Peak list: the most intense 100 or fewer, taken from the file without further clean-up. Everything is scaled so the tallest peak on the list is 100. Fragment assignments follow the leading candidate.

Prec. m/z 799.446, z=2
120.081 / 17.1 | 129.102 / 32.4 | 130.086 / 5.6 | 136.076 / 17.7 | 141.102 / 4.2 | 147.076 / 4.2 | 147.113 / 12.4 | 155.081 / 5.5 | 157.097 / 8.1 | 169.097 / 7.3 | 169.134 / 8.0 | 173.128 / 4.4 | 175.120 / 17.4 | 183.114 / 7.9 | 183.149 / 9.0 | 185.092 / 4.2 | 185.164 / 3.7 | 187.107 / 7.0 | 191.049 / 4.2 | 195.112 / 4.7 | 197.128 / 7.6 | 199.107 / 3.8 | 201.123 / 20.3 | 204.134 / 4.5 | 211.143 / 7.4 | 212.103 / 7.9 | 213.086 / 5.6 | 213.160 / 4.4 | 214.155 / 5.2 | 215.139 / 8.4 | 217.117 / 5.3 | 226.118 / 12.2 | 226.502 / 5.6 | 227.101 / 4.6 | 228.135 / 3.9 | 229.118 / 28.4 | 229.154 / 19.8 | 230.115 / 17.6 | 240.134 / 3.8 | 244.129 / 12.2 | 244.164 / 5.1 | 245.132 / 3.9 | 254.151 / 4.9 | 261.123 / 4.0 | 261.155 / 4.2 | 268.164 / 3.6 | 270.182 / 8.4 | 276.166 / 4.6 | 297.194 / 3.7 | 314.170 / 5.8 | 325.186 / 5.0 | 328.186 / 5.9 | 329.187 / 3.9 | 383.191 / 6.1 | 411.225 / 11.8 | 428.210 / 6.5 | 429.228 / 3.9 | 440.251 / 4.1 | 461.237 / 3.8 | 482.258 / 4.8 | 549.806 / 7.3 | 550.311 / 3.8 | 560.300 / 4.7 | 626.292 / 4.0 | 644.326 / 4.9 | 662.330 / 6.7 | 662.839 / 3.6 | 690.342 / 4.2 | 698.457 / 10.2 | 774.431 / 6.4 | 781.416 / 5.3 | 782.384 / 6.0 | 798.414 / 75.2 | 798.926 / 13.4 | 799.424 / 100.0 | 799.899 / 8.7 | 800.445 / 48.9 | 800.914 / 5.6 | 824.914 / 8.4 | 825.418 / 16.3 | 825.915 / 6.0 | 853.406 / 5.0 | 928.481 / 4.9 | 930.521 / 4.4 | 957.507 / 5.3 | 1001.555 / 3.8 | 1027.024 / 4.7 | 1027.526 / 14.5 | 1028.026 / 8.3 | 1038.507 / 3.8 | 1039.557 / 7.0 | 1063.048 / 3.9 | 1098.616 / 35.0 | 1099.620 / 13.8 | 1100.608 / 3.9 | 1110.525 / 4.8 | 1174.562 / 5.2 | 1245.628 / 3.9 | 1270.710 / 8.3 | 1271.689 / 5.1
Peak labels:
| m/z | ion |
|---|---|
| 147.11 | y1+ |
| 261.16 | y2+ |
| 461.24 | y4+ |
| 560.30 | y5+ |
| 774.43 | y7+ |
| 930.52 | y9+ |
| 1001.56 | y10+ |
| 1098.62 | y11+ |
| 549.81 | y11++ |
| 1270.71 | y13+ |
| 229.12 | b2+ |
| 328.19 | b3+ |
| 429.23 | b4+ |
| 129.10 | y1-H2O+ |
| 130.09 | y1-NH3+ |
| 244.13 | y2-NH3+ |
| 411.23 | b4-H2O+ |
| 482.26 | b5-H2O+ |
| 201.12 | a2+ |
| 226.12 | internal PAG |
| 228.14 | internal AGV |
| 240.13 | internal APA |
| 325.19 | internal PAGV |
| 245.13 | y2-NH3+ 13C |
| 550.31 | y11++ 13C |
| 1099.62 | y11+ 13C |
Possible peptides: {"DLVTAPAGVTLVEANK": "near certain, 99%"}
Mods: none; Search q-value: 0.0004; Source protein: Inosine-5'-monophosphate dehydrogenase (IMD1, A0ABP0C742); Location: 194-209; Stretches of unproven order: D1-L2, G8-V9, T10-L11, E13-A14

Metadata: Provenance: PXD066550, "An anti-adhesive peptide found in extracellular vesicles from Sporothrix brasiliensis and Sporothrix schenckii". Sample from Sporothrix sp. Digestion was done with trypsin. Spectra were acquired by HCD fragmentation; the instrument was Orbitrap Exploris 480.